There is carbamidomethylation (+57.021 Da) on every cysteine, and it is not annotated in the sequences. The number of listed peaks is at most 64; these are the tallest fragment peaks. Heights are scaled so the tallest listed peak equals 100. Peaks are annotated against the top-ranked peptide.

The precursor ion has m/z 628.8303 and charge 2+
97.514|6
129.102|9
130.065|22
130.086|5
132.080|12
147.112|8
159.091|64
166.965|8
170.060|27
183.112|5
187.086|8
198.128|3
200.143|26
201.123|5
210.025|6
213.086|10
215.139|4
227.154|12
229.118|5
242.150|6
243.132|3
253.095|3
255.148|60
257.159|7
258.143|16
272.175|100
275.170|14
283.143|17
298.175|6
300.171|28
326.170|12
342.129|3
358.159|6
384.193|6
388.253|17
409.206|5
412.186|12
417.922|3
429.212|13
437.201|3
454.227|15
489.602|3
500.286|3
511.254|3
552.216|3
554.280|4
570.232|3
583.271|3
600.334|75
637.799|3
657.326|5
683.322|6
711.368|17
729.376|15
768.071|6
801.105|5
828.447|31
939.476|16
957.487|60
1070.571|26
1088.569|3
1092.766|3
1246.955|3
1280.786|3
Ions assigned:
- y1, 147.112
- y2, 275.170
- y3, 388.253
- y5, 600.334
- y6, 729.376
- y7, 828.447
- y8, 957.487
- y9, 1070.571
- b2, 300.171
- b3, 429.212
- b5, 657.326
- y1-H2O, 129.102
- y1-NH3, 130.086
- y2-H2O, 257.159
- y2-NH3, 258.143
- y6-H2O, 711.368
- y8-H2O, 939.476
- a2, 272.175
- int. EV-CO, 201.123
- int. PD, 213.086
- int. LE-CO, 215.139
- int. EV, 229.118
- int. IQ, 242.150
- int. LE, 243.132
- int. VEP, 326.170
- int. EPD, 342.129
- int. EVE, 358.159
- int. PDIQ, 454.227
- immonium W, 159.091
What it could be:
1. WLEVEPDIQK (confidence 0.99)
Error: +0.9 ppm
Share of listed intensity explained: 66%
Backbone bonds with an ion: 8 of 9
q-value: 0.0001
Protein: Uncharacterized protein (C3747_37g43, A0A2V2X1D8)
Residues the ladder does not order: P6-D7

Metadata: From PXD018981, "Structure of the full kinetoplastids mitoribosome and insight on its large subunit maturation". Species in the dataset: Leishmania tarentolae and Trypanosoma cruzi cruzi. The enzyme used for digestion was trypsin. The instrument was Q Exactive.